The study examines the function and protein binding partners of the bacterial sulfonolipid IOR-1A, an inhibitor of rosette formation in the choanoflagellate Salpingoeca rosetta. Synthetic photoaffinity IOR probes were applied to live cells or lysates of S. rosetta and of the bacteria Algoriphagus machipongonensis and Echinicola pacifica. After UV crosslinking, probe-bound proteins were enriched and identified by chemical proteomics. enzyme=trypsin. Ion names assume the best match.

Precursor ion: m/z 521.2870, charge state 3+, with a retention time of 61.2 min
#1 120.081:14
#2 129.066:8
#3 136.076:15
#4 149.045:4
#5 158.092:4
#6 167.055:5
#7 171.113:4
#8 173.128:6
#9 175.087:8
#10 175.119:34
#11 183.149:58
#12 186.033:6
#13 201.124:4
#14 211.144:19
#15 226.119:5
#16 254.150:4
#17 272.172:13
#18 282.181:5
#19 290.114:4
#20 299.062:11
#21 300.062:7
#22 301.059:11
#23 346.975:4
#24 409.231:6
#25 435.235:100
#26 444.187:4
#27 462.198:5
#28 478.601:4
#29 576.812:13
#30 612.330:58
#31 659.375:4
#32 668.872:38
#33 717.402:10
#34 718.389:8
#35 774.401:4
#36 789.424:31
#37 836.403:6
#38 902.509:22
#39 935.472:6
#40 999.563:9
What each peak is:
175.119 y1
435.235 y3
576.812 y9++
612.330 y10++
668.872 y11++
717.402 y12++
478.601 y12+++
129.066 b2
226.119 b3
158.092 y1-NH3
836.403 y6-NH3
935.472 y7-NH3
173.128 internal TV-CO
183.149 internal PL-CO
201.124 internal TV
211.144 internal PL
282.181 internal APL
120.081 immonium F
136.076 immonium Y
Likeliest peptide: GAPLATVVFRDPYR
ID confidence: very likely
Modifications: none
Chemical formula: C72H112N20O19
Monoisotopic mass: 1560.8413 Da
Precursor mass error: -1.3 ppm
From protein: Ribosomal protein L8 (PTSG_08018, F2UHR9)
Residues: 55-68
Precursor neutral mass: 1560.839 Da
Stretches of unproven order: G1-A2, T6-D11, P12-Y13